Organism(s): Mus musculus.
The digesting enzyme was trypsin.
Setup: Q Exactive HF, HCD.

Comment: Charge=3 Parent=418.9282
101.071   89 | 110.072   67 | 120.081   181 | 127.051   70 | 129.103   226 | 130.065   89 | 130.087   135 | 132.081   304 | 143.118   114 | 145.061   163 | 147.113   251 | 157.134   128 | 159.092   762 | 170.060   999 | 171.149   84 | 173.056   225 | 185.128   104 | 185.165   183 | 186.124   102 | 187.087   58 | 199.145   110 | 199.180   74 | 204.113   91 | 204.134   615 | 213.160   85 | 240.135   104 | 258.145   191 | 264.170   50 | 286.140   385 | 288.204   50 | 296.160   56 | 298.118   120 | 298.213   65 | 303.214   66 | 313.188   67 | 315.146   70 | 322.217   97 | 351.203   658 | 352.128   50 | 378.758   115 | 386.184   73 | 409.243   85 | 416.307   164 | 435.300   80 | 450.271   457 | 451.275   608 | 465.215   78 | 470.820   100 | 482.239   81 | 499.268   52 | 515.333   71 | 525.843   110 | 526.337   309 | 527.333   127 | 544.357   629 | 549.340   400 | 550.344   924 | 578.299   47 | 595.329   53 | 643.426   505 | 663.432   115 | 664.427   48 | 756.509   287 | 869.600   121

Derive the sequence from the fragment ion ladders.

Charge 3+ and m/z 418.9282 put the neutral mass of the precursor at 1253.763 Da.

y-ion ladder, read starting at the C-terminus, from H2O plus a proton (19.018):
y1 147.113: +128.095 = K
y2 303.214: +156.101 = R
y4 544.357: +241.143 = a mass that would fit L/I + Q
y5 643.426: +99.069 = V
y6 756.509: +113.083 = L/I
y7 869.600: +113.091 = L/I
MH+ - last y ion: 385.17 = residues left unassigned

b ladder from the N-terminus, baseline proton = 1.007:
b2 315.146: +314.139 = a mass that would fit Q + W
b3 386.184: +71.038 = A
b4 499.268: +113.084 = L/I

Sequence with mass gaps: <314.139>ALLV<241.143>RK. Any L could be I.

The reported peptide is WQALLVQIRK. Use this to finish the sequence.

Gap 314.139 -> WQ (314.138)
Gap 241.143 -> QI (241.143)
Peptide mass: 1253.761 Da (calculated).

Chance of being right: 99%
Assigned peaks: 101.071 is immonium Q, 129.103 is y1-H2O, 130.087 is y1-NH3, 147.113 is y1, 159.092 is immonium W, 264.170 is y4-NH3 2+, 298.118 is b2-NH3, 298.213 is ALL internal, 303.214 is y2, 313.188 is QAL internal, 315.146 is b2, 322.217 is y5 2+, 378.758 is y6 2+, 386.184 is b3, 435.300 is y7 2+, 470.820 is y8 2+, 482.239 is b4-NH3, 499.268 is b4, 526.337 is y9-NH3 2+, 527.333 is y4-NH3, 544.357 is y4, 595.329 is b5-NH3, 643.426 is y5, 756.509 is y6, 869.600 is y7
Likely interfering peptide: DGLVVFGK (2+), giving 173.056 is b2, 204.134 is y2, 286.140 is b3, 351.203 is y3, 450.271 is y4, 549.340 is y5